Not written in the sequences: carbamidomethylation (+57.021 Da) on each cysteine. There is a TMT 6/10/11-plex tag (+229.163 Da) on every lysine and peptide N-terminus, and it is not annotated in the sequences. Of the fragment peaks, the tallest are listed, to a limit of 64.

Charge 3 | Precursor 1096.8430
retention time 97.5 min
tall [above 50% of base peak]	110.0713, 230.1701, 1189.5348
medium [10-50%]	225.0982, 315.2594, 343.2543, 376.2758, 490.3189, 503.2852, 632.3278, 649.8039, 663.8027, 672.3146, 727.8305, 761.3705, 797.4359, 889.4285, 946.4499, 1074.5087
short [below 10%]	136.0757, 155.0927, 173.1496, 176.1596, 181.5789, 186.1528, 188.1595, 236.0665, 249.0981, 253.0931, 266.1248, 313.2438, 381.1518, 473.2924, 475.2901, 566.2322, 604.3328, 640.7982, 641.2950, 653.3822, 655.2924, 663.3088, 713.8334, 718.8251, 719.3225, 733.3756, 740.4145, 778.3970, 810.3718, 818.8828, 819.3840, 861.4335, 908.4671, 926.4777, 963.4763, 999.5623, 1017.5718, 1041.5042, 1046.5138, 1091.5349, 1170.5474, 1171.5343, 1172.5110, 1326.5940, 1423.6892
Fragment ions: cleaved tag 230.1701, b8 1189.5348, Imm-H 110.0713, b4 761.3705, y1 376.2758, b5 889.4285, b9++ 663.8027, b3 632.3278, b1 343.2543, b10++ 727.8305, y2 490.3189, b7 1074.5087, b6 946.4499, b2 503.2852, y5 797.4359, internal DH-CO 225.0982, a1 315.2594, a3 604.3328, a4 733.3756, y6 926.4777, internal DH 253.0931, internal HQ 266.1248, y3 653.3822, a5 861.4335, b12-H3PO4++ iso1 819.3840, b8-NH3 1172.5110, internal QDH 381.1518, y7 1041.5042, y11-H2O 1423.6892, b12-H3PO4++ 818.8828, y6-H2O 908.4671, b10-NH3++ 719.3225, a7 1046.5138, y4 740.4145, b10-H2O++ 718.8251, b8-H2O 1171.5343, b9 1326.5940, a2 475.2901, y8 1170.5474, Imm-Y 136.0757, y2-NH3 473.2924, b9-NH3++ 655.2924
Plausible peptides:
- LCEEQGQDHQIS[Phospho]IASLEDEGSYNK (favoured)
- LCEEQGQDHQISIAS[Phospho]LEDEGSYNK (outside chance)
Protein match: SPRY domain, putative (PF3D7_0826300, Q8IB96)

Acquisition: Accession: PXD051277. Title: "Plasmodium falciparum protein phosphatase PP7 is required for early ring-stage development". Taxon: Plasmodium falciparum 3D7. Cleaved with trypsin. These are HCD spectra acquired on Orbitrap Eclipse.